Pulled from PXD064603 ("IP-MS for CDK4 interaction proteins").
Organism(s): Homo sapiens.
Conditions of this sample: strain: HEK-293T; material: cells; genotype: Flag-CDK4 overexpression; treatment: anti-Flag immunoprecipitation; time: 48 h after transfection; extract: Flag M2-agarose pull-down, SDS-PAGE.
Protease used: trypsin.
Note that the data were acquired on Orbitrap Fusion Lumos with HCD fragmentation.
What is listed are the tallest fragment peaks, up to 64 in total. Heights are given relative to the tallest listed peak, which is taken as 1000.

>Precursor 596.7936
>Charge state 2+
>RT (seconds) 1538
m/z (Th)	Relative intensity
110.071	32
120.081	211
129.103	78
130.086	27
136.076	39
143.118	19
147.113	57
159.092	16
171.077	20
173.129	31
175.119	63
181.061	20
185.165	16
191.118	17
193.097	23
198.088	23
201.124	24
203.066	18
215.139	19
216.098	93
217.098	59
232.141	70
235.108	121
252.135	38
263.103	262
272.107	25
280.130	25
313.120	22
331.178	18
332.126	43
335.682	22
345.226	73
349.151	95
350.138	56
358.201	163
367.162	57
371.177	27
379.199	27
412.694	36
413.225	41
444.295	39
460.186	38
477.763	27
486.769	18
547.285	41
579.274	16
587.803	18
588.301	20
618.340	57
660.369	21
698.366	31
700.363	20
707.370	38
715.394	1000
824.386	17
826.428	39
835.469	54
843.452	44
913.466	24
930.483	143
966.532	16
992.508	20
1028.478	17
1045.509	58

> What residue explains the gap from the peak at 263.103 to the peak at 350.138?
The interval measures 87.035 and matches serine (S), residue mass 87.032.

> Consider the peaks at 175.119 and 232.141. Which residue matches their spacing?
The step is 57.022; glycine (G) has residue mass 57.021 and matches it.

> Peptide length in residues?
10 residues long.

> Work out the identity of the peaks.
- imm. F, 120.081
- y1, 175.119
- internal-SQ-H2O, 198.088
- internal-DS, 203.066
- internal-SQ, 216.098
- y2, 232.141
- a2, 235.108
- b2, 263.103
- internal-PC[+71.0371], 272.107
- b3-H2O, 332.126
- y3, 345.226
- b3, 350.138
- y6(2+), 358.201
- internal-PC[+71.0371]V, 371.177
- y4, 444.295
- b4-H2O, 460.186
- y5, 618.340
- y6-NH3, 698.366
- y6, 715.394
- y7-NH3, 826.428
- y7, 843.452
- y8-NH3, 913.466
- y8, 930.483
- y9-NH3, 1028.478
- y9, 1045.509

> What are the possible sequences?
FDSQPC[+71.0371]VLGR
Confidence: good, 90%
Other contenders: none in contention

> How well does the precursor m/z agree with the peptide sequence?
The m/z calculates to 596.7926, so the error is +1.7 ppm.

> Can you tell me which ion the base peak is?
The signal at m/z 715.394 is annotated y6: the last 6 residues (PCVLGR), charge 1+.

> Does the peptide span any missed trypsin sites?
Zero.

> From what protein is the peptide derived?
Butyrophilin subfamily 2 member A1 (BTN2A1, Q7KYR7), residues 369 to 378.